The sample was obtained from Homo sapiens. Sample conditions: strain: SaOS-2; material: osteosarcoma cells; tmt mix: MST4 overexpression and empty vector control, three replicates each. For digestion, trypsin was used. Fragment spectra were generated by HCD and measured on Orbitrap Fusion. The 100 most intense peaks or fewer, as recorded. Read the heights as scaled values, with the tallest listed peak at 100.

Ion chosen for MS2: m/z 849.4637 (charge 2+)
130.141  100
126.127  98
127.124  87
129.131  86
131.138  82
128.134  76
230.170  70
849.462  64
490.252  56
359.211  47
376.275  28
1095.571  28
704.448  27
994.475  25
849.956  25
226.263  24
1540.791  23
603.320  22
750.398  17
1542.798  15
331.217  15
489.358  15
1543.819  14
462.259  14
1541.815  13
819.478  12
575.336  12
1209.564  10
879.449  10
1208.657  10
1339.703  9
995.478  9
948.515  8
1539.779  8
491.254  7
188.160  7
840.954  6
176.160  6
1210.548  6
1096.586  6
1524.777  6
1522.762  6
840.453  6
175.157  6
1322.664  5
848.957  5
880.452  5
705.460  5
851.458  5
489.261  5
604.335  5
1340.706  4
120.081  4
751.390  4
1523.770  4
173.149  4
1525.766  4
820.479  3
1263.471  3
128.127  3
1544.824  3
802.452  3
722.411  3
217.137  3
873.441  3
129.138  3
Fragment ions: 376.28 = y1 +K(tmt), 489.36 = y2 +L, 704.45 = y4 +TN, 819.48 = y5 +D, 948.52 = y6 +E, 1095.57 = y7 +F, 1208.66 = y8 +I, 1339.70 = y9 +M, 359.21 = b1 +(tmt)-E, 490.25 = b2 +M, 750.40 = b4 +IF, 879.45 = b5 +E, 994.48 = b6 +D, 1209.56 = b8 +TN, 1322.66 = b9 +L, 802.45 = y5-NH3, 331.22 = a1, 462.26 = a2, 575.34 = a3, 722.41 = a4, 840.45 = precursor-H2O^2+, 840.95 = precursor-NH3^2+, 849.46 = precursor^2+, 120.08 = immonium F, 230.17 = cleaved tag, 126.13 = tag reporter, 127.12 = tag reporter, 128.13 = tag reporter, 128.13 = tag reporter, 129.13 = tag reporter, 129.14 = tag reporter, 130.14 = tag reporter, 131.14 = tag reporter, 491.25 = b2 isotope, 820.48 = y5 isotope, 849.96 = precursor^2+ isotope, 880.45 = b5 isotope, 995.48 = b6 isotope, 1340.71 = y9 isotope
Match: (tmt)-EMIFEDTNLK(tmt) (very high, 99%)
Theoretical neutral mass: 1696.9112 Da
Mass error: +1.0 ppm
Share of listed intensity explained: 84%
Bonds covered: 8 of 9
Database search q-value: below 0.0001
Observed mass: 1696.913 Da